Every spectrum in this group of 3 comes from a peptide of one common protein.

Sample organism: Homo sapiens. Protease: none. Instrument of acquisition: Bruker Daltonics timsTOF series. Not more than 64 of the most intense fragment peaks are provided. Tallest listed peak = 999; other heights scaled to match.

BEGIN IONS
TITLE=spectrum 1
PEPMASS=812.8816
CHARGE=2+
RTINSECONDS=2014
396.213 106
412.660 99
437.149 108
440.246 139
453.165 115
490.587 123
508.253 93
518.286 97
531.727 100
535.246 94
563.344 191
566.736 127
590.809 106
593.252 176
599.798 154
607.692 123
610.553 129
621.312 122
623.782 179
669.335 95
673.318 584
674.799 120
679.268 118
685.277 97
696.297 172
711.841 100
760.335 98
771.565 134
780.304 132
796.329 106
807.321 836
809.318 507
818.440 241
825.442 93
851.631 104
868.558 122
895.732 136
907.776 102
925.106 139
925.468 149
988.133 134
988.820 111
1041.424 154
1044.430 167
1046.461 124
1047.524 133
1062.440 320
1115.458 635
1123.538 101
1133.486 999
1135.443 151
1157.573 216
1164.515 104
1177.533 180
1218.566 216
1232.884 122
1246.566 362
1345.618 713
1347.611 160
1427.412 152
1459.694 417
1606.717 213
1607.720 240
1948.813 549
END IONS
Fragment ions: 818.440: y8 | 453.165: b4 | 679.268: b6 +PE | 807.321: b7 +Q | 1062.440: b10 +PAS | 531.727: b10^2 | 1133.486: b11 +A | 1246.566: b12 +I | 623.782: b12^2 | 1345.618: b13 +V | 673.318: b13^2 | 1459.694: b14 +N | 1044.430: b10-18 | 1115.458: b11-18 | 1218.566: a12 | 440.246: int PASAI
Assignment: AEHDPEQPASAIVNF, almost certain

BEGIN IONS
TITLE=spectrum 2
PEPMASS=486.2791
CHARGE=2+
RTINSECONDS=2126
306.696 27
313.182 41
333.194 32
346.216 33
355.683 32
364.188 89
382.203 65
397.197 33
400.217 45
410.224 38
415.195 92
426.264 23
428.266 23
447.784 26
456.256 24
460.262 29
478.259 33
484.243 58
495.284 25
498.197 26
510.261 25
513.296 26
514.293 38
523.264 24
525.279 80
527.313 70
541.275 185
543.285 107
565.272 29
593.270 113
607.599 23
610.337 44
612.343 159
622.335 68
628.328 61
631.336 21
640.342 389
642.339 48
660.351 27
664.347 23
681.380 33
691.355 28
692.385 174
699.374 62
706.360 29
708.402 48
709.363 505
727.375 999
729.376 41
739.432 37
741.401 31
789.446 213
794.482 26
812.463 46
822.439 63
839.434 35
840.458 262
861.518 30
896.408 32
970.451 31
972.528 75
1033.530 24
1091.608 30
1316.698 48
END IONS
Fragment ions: 313.182: b3 +SPK | 541.275: b5 +PM | 640.342: b6 +V | 727.375: b7 +S | 364.188: b7^2 | 840.458: b8 +L | 523.264: b5-18 | 622.335: b6-18 | 709.363: b7-18 | 355.683: b7-17^2 | 822.439: b8-18 | 612.343: a6 | 699.374: a7 | 812.463: a8 | 415.195: int PMVS | 456.256: int KPMV
Assignment: SPKPMVSLL, almost certain

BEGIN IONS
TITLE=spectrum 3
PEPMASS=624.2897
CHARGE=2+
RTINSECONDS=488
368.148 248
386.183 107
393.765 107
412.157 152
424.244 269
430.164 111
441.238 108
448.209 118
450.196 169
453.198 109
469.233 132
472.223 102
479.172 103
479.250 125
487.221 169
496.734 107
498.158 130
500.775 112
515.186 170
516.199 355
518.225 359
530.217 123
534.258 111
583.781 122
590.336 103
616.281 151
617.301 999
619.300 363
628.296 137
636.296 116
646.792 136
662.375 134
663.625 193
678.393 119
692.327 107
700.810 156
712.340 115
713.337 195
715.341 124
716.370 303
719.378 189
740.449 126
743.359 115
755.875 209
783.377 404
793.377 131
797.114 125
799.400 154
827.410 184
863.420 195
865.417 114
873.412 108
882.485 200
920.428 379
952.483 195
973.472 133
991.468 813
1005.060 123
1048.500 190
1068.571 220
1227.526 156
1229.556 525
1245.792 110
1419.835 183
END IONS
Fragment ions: 518.225: y4 | 617.301: y5 +V | 716.370: y6 +V | 863.420: y7 +M[Oxidation] | 991.468: y8 +Q | 430.164: y3-17 | 799.400: y7-64 | 368.148: b3-17 | 515.186: b4-17 | 712.340: b6-18 | 713.337: b6-17 | 783.377: b7-18 | 920.428: b8-18 | 1048.500: b9-18
Assignment: QQQM[Oxidation]VVAHQY, almost certain

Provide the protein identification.
Tensin-3 (TNS3, Q68CZ2).

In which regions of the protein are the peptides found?
QQQMVVAHQY (592-601), SPKPMVSLL (953-961), AEHDPEQPASAIVNF (1419-1433).

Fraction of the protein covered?
2%, that is 34 of 1445 residues.